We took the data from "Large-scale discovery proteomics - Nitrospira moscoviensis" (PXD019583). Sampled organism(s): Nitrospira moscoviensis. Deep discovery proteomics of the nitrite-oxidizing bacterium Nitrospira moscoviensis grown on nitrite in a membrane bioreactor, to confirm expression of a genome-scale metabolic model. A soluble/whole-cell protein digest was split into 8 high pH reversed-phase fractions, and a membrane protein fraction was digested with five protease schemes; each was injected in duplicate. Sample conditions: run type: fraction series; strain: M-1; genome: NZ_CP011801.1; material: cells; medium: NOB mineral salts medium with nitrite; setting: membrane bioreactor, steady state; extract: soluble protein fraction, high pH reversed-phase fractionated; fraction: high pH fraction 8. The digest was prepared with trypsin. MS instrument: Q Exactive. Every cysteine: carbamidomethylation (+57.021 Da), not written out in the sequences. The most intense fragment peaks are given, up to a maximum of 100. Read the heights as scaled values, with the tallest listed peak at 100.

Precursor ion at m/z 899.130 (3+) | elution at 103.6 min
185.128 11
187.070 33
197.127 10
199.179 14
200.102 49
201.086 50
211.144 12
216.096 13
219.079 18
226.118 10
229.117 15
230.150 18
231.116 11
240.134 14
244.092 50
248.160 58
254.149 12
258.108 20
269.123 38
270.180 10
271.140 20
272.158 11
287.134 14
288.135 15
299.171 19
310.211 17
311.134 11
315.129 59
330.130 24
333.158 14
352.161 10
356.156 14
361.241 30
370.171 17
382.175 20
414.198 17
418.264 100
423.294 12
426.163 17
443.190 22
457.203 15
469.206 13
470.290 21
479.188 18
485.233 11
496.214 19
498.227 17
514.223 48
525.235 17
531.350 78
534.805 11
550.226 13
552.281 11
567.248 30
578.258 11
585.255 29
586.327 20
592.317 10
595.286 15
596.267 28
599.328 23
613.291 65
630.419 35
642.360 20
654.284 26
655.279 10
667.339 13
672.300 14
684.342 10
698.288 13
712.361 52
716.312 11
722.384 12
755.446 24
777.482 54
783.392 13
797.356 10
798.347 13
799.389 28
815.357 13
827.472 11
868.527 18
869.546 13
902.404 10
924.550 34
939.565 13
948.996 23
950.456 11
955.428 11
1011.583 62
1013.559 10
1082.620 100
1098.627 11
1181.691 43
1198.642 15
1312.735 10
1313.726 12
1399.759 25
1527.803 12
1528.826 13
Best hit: GGEAQAVVSPGNTGASMVASFFVLGLTK (99%)
Molecular formula: C119H191N31O38S
Share of listed intensity explained: 64%
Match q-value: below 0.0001
Species: Nitrospira moscoviensis
Precursor neutral mass: 2694.368 Da
Residues the ladder does not order: G1-E3, P10-T13, G14-A15, T27-K28
Identified fragments:
- 187.070: int. GE
- 200.102: int. AQ
- 201.086: int. EA
- 216.096: a(3)
- 219.079: int. SM
- 230.150: y(2)-H2O
- 231.116: int. MV
- 244.092: b(3)
- 248.160: y(2)
- 254.149: int. GLT-H2O
- 258.108: int. GEA
- 269.123: int. PGN
- 270.180: int. AVV
- 271.140: int. AQA
- 272.158: int. GLT
- 287.134: a(4)
- 299.171: int. QAV
- 315.129: b(4)
- 356.156: int. SPGN
- 361.241: y(3)
- 370.171: int. PGNT
- 382.175: int. SFF
- 418.264: y(4)
- 426.163: b(5)-NH3
- 443.190: b(5)
- 496.214: b(6)-H2O
- 498.227: int. PGNTGA
- 514.223: b(6)
- 531.350: y(5)
- 595.286: b(7)-H2O
- 596.267: b(7)-NH3
- 613.291: b(7)
- 630.419: y(6)
- 712.361: b(8)
- 777.482: y(7)
- 799.389: b(9)
- 924.550: y(8)
- 948.996: y(19)++
- 1011.583: y(9)
- 1082.620: y(10)
- 1181.691: y(11)
- 1312.735: y(12)
- 1399.759: y(13)
- 1527.803: y(15)